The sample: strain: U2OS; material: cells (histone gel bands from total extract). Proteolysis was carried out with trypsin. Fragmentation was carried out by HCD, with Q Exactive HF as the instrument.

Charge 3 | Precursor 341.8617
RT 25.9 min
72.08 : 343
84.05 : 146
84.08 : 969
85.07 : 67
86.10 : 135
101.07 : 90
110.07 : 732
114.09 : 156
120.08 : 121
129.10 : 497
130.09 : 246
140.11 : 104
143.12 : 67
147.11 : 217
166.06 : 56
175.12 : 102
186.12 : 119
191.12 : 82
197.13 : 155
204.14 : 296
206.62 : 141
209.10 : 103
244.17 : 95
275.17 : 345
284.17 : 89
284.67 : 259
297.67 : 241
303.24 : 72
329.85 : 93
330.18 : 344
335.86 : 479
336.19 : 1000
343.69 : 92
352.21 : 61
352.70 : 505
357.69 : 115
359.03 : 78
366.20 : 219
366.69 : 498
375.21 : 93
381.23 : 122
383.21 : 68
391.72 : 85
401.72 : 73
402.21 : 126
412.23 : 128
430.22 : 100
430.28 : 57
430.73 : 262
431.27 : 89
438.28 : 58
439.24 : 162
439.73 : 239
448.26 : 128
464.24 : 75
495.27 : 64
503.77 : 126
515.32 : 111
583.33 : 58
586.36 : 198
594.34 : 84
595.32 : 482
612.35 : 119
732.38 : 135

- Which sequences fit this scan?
  QIRVDHAGK, near certain, 99%

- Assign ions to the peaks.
  * 336.19 = precursor-NH3 3+
* 84.08 = immonium K-NH3
* 110.07 = immonium H
* 366.69 = b6-NH3 2+
* 129.10 = y1-H2O
* 595.32 = b5-NH3
* 335.86 = precursor-H2O 3+
* 275.17 = y3
* 72.08 = immonium V
* 204.14 = y2
* 430.73 = b8-NH3 2+
* 130.09 = y1-NH3
* 297.67 = b5-H2O 2+
* 366.20 = b6-H2O 2+
* 147.11 = y1
* 439.24 = b8 2+
* 84.05 = immonium Q-NH3
* 206.62 = y4 2+
* 732.38 = b6-NH3
* 86.10 = immonium L/I
* 448.26 = y8 2+
* 412.23 = y4
* 402.21 = b7-NH3 2+
* 381.23 = b3-NH3
* 612.35 = b5
* 186.12 = y2-H2O
* 209.10 = int HA
* 375.21 = b6 2+
* 101.07 = a1
* 391.72 = y7 2+
* 594.34 = b5-H2O
* 191.12 = b3-NH3 2+
* 401.72 = b7-H2O 2+
* 383.21 = y7-NH3 2+

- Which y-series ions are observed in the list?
  y1, y2, y3, y4, y7 and y8.

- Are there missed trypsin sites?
  Yes; the enzyme missed 1, after R3.

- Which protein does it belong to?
  RNA-binding protein 3 (RBM3, P98179), residues 76 to 84.